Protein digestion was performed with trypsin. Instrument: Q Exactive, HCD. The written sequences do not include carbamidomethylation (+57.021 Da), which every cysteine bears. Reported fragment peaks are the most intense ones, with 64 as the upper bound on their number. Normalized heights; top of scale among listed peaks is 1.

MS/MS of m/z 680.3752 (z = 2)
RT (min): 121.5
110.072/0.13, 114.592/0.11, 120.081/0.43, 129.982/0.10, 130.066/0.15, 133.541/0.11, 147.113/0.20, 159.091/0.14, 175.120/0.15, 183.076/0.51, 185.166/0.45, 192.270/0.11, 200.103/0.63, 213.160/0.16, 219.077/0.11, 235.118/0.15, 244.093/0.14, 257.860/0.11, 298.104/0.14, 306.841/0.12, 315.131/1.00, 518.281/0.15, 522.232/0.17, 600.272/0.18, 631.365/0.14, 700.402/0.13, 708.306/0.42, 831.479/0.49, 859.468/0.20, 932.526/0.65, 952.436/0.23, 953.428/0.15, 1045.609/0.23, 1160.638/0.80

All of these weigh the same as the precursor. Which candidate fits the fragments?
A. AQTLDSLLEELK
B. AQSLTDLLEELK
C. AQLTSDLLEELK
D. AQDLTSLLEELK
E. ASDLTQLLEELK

Answer: D

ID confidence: 0.99
Peaks accounted for:
y1: 147.113
b2-NH3: 183.076
b2: 200.103
internal QD: 244.093
b3-NH3: 298.104
b3: 315.131
y4: 518.281
y5: 631.365
y7: 831.479
y8: 932.526
y9: 1045.609
y10: 1160.638